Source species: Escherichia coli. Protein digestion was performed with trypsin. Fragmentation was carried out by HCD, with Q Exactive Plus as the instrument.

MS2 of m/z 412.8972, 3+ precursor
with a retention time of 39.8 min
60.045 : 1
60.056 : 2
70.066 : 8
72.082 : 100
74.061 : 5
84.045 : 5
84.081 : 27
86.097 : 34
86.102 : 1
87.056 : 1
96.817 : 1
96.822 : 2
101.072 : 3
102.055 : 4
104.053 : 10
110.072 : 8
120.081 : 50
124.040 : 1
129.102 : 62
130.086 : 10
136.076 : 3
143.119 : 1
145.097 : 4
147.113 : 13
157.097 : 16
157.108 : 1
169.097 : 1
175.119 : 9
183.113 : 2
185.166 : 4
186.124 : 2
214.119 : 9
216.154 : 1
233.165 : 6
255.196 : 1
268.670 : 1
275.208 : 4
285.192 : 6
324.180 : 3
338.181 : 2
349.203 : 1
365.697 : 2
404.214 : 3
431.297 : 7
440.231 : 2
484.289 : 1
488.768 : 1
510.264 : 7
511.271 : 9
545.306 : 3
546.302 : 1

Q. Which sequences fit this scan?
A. FLREEMGVKK
Estimated probability: 99%

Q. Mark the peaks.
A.
ion	m/z
imm. V	72.082
y1++	74.061
imm. E-H2O	84.045
imm. K-NH3	84.081
imm. L/I	86.097
imm. E	102.055
imm. M	104.053
imm. F	120.081
y1-H2O+	129.102
y1-NH3+	130.086
y1+	147.113
internal GV	157.097
y4++	216.154
a2+	233.165
y2+	275.208
internal GVK	285.192
b5++	338.181
y4+	431.297
y8++	488.768
y9++	545.306
b4+	546.302